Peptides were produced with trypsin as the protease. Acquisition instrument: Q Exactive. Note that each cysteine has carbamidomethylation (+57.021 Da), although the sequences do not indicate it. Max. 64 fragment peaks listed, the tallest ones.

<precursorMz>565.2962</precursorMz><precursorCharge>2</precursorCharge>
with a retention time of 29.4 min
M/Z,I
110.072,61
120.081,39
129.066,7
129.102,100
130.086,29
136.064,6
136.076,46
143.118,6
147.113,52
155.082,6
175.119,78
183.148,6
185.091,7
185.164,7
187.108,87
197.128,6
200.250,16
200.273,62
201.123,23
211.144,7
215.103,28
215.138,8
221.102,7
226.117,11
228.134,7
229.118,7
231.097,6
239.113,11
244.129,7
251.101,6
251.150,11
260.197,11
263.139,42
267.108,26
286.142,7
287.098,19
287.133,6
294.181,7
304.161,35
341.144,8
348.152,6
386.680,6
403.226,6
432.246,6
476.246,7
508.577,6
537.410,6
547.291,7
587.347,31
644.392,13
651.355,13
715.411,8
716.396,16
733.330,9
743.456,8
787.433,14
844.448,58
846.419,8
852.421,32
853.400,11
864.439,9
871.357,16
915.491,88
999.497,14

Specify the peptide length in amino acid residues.
11 residues long.

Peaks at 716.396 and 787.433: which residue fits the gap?
The interval measures 71.037 and matches alanine (A), residue mass 71.037.

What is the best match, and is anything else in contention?
* DVAGAEALVER (secure)

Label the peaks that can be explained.
915.491 y_9, 187.108 a_2, 175.119 y_1, 844.448 y_8, 304.161 y_2, 587.347 y_5, 215.103 b_2, 716.396 y_6, 787.433 y_7, 294.181 y_5^2, 286.142 b_3, 228.134 int(VAG), 287.133 y_2-17, 403.226 y_3

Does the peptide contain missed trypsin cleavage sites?
Missed cleavages: none.

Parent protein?
Spectrin alpha chain isoform X1 (551291, A0A7M7IGA1), residues 396 to 406.

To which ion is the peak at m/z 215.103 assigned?
m/z 215.103 is labelled b_2, which refers to the first 2 residues (DV), charge 1+.